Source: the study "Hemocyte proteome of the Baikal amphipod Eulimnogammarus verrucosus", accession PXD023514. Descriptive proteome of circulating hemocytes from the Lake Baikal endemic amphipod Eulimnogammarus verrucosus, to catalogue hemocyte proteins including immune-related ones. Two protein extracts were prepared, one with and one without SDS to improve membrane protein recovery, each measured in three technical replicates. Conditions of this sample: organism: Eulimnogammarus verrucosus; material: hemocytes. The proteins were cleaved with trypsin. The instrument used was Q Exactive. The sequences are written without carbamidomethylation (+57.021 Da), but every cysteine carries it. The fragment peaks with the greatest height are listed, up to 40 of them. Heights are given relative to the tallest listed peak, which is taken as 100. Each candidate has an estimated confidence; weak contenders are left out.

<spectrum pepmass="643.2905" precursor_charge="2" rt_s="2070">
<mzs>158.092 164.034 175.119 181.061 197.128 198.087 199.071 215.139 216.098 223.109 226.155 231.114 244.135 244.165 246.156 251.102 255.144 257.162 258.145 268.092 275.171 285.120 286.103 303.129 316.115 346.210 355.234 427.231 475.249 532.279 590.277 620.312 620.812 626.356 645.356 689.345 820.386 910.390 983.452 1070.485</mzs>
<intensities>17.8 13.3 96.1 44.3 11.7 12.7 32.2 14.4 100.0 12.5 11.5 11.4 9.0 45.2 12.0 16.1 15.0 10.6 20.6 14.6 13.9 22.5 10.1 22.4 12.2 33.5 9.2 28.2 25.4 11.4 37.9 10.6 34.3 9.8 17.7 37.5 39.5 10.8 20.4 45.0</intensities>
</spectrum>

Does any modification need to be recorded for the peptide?
No, nothing to report.

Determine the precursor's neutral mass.
1284.566 Da, i.e. (m/z − 1.00728) × 2.

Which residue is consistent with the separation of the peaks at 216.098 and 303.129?
The gap amounts to 87.031; the matching residue is serine (S) at residue mass 87.032.

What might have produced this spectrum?
#1 SQSYMVDEAQK	99%

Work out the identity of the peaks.
198.087: b2-H2O, 199.071: b2-NH3, 216.098: b2, 223.109: internal SY-CO, 231.114: internal MV, 251.102: internal SY, 257.162: y2-H2O, 258.145: y2-NH3, 275.171: y2, 285.120: b3-H2O, 286.103: b3-NH3, 303.129: b3, 316.115: internal DEA, 346.210: y3, 475.249: y4, 590.277: y5, 689.345: y6, 820.386: y7, 983.452: y8, 1070.485: y9

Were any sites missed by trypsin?
The peptide contains none.

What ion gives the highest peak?
m/z 216.098 is due to b2, that is, the first 2 residues (SQ), charge 1+.

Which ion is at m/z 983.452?
What appears at m/z 983.452 is y8, namely the last 8 residues (YMVDEAQK), charge 1+.